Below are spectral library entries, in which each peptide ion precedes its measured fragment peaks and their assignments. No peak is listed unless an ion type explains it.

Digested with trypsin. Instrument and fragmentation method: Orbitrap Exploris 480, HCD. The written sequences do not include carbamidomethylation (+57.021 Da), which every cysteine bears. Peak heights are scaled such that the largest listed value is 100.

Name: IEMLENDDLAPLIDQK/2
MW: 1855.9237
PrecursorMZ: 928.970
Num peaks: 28
104.053 5 imm(M)
147.112 7 y1
215.138 17 a2
217.136 13 ML-CO internal
243.133 76 b2
245.132 9 ML internal
258.143 9 y2-NH3
275.171 18 y2
356.163 4 b3-H2O
374.174 48 b3
390.197 35 y3
439.254 11 PLID internal
487.259 7 b4
567.312 5 PLIDQ internal
713.418 100 y6
784.454 34 y7
897.543 12 y8
943.367 6 b8-NH3
960.394 6 b8
1012.566 12 y9
1127.593 15 y10
1241.635 31 y11
1352.655 5 y12-H2O
1353.658 6 y12-NH3
1370.678 26 y12
1483.760 9 y13
1484.765 10 y13 isotope
1614.804 5 y14
How sure: 0.99

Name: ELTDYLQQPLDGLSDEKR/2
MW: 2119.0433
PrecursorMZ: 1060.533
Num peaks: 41
136.076 4 imm(Y)
175.119 8 y1
215.139 5 a2
243.133 5 b2
257.125 3 QQ internal
303.213 6 y2
326.171 3 b3-H2O
380.145 5 TDY internal
432.256 7 y3
441.198 10 b4-H2O
459.208 7 b4
493.228 4 LTDY internal
594.276 8 a5
604.261 13 b5-H2O
622.272 17 b5
634.314 11 y5
707.357 4 a6
717.346 9 b6-H2O
735.356 14 b6
749.896 3 y13(2+)
804.420 38 y7
831.426 11 y14(2+)
845.408 4 b7-H2O
846.391 3 b7-NH3
863.413 11 b7
888.941 5 y15(2+)
919.447 10 y8
939.466 7 y16(2+)
991.473 14 b8
1032.532 4 y9
1051.529 22 precursor-H2O(2+)
1111.572 4 y10-H2O
1129.584 100 y10
1239.637 4 y11-H2O
1240.617 12 y11-NH3
1257.644 24 y11
1316.639 3 b11
1368.683 10 y12-NH3
1385.703 23 y12
1498.783 14 y13
1661.849 3 y14
How sure: 0.99

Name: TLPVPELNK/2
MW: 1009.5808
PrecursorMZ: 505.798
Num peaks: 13
102.055 30 imm(E)
129.102 44 y1-H2O
130.086 10 y1-NH3
147.113 19 y1
187.144 90 a2
197.128 40 b2-H2O
215.139 23 b2
300.671 8 y5(2+)
374.241 7 y3
398.733 13 y7(2+)
600.335 100 y5
699.410 11 y6
796.457 43 y7
How sure: 0.99

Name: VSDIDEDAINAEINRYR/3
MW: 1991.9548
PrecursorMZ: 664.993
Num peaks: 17
159.113 26 a2
175.118 7 y1
187.107 21 b2
284.123 13 b3-H2O
302.134 23 b3
518.268 4 y8(2+)
574.810 4 y9(2+)
610.330 31 y10(2+)
667.843 20 y11(2+)
723.357 6 y12-H2O(2+)
781.371 5 y13-NH3(2+)
789.878 100 y13(2+)
846.418 43 y14(2+)
903.935 74 y15(2+)
938.445 10 y16-H2O(2+)
947.451 89 y16(2+)
1018.510 5 y8-NH3
How sure: 0.99

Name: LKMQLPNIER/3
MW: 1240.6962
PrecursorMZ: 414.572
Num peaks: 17
101.071 21 imm(Q)
104.053 17 imm(M)
175.119 43 y1
242.187 10 b2
304.162 23 y2
306.162 15 y5-NH3(2+)
314.674 43 y5(2+)
417.247 23 y3
484.260 13 b4-NH3
501.287 24 b4
514.261 11 y4-NH3
531.289 52 y4
564.815 9 y9(2+)
565.317 11 y9(2+) isotope
611.312 19 y5-NH3
614.368 11 b5
628.339 100 y5
How sure: 0.99

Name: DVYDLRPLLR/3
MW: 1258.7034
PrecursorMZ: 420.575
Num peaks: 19
136.076 15 imm(Y)
175.119 10 y1
183.149 1 PL-CO internal
187.108 91 a2
211.144 1 PL internal
215.102 10 b2
279.097 3 YD internal
327.724 2 y5(2+)
375.754 1 y6-NH3(2+)
384.266 85 y6(2+)
441.779 19 y7(2+)
498.340 10 y4
514.800 3 y8-NH3(2+)
523.311 100 y8(2+)
548.283 2 YDLR internal
572.843 2 y9(2+)
637.412 1 y5-NH3
750.496 2 y6-NH3
865.525 3 y7-NH3
How sure: 0.99